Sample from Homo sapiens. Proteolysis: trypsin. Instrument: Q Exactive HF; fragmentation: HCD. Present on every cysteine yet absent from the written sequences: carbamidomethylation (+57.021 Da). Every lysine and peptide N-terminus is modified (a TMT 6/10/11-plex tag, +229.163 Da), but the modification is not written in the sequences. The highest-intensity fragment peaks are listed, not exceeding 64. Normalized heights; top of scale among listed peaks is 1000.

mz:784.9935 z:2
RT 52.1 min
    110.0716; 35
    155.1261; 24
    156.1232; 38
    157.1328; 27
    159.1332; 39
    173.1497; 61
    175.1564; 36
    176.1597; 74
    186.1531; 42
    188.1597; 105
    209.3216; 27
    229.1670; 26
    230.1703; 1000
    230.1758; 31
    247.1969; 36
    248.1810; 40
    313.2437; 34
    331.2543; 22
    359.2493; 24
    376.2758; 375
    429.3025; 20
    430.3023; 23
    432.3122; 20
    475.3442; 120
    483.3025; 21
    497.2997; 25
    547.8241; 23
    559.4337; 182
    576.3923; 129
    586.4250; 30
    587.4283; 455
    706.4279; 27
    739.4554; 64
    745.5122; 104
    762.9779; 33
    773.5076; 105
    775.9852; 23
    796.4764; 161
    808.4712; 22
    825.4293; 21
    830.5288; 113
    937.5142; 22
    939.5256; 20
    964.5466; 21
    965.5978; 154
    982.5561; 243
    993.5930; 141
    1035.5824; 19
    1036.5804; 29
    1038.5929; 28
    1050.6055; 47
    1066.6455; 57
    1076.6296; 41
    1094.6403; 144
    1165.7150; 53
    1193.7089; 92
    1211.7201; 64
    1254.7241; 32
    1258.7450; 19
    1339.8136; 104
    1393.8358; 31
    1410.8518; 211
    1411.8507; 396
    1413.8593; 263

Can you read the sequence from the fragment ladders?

Precursor m/z 784.9935, charge 2+, neutral mass 1567.972 Da.

y ladder, starting at 19.018 for water plus a proton, read from the C-terminus:
y1 376.2758: +357.2580 = K(+229.16)
y2 475.3442: +99.0684 = V
y3 576.3923: +101.0481 = T
y4 739.4554: +163.0631 = Y
y5 796.4764: +57.0210 = G
y6 982.5561: +186.0797 = W
Mass difference, last y ion to MH+: 586.42 = K(+229.16) with the terminal +229.16

b series, reading in from the N-terminus, initial value a proton (1.007):
b1 587.4283: +586.4210 = K(+229.16) with the terminal +229.16
b2 773.5076: +186.0793 = W
b3 830.5288: +57.0212 = G
b4 993.5930: +163.0642 = Y
b5 1094.6403: +101.0473 = T
b6 1193.7089: +99.0686 = V
MH+ - H2O - last b ion: 357.26 = K(+229.16)

Match: KWGYTVK, calculated mass 1567.969 Da.

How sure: 99%
Fragment annotation:
376.2758	y1
475.3442	y2
576.3923	y3
739.4554	y4
796.4764	y5
982.5561	y6
587.4283	b1
773.5076	b2
830.5288	b3
993.5930	b4
497.2997	b4++
1094.6403	b5
547.8241	b5++
1193.7089	b6
359.2493	y1-NH3
964.5466	y6-H2O
1076.6296	b5-H2O
559.4337	a1
745.5122	a2
965.5978	a4
1066.6455	a5
1165.7150	a6
775.9852	parent-H2O++
230.1703	whole tag